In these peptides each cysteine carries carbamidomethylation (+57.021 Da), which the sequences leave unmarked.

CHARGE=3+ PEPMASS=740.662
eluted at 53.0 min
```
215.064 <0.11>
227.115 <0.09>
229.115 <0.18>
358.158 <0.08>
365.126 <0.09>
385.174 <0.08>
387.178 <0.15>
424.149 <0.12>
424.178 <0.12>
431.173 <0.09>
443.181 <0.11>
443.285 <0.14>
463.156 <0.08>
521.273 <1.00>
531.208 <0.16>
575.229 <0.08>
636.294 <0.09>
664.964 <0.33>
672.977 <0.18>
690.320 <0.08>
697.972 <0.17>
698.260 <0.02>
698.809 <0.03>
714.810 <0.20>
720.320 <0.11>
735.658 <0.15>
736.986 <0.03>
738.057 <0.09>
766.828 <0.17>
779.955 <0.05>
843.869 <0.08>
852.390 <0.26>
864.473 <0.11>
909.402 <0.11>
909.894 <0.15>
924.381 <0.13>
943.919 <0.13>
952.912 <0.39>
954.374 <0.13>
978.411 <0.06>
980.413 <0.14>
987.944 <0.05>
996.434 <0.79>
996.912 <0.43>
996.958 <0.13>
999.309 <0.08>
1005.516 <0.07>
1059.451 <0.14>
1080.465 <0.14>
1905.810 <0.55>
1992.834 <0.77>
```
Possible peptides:
1. DISSDGISEVHCHFDPYNK: 99%
Formula: C95H138N26O34S | Calculated mass: 2218.9589 Da | Matched intensity: 38% | Cleavages seen: 9 of 18 | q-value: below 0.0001 | Source protein: Membrane fusion protein, cobalt-zinc-cadmium efflux system (SAMN05444388_1254, A0A1M6Y228) | Neutral mass: 2218.964 Da | Order not fixed by the main ion series: D1-I2, D5-G6, S8-H11, C12-F14, P16-Y17, N18-K19
Ions assigned:
521.273  y4
636.294  y5 +D
1080.465  y8 +CHF
766.828  y12++
909.402  y15++ +DGI
952.912  y16++ +S
996.434  y17++ +S
229.115  b2 +DI
575.229  b6
980.413  b17++
714.810  y11-NH3++
943.919  y16-H2O++
385.174  b4-H2O

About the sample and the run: Source species: Flavobacterium johnsoniae. Recorded for this sample: medium: CYE medium. The digesting enzyme was trypsin. Instrument for these spectra: timsTOF Pro.